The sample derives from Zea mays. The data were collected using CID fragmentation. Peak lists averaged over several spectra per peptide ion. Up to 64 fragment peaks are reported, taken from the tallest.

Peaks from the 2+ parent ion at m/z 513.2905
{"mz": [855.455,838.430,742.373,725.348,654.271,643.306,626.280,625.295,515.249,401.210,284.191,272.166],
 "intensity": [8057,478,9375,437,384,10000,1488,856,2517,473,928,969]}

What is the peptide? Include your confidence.
AVLVQNEPR (0.99)

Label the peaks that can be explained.
272.166 → y2
284.191 → b3
401.210 → y3
515.249 → y4
625.295 → y5-H2O
626.280 → y5-NH3
643.306 → y5
725.348 → y6-NH3
742.373 → y6
838.430 → y7-NH3
855.455 → y7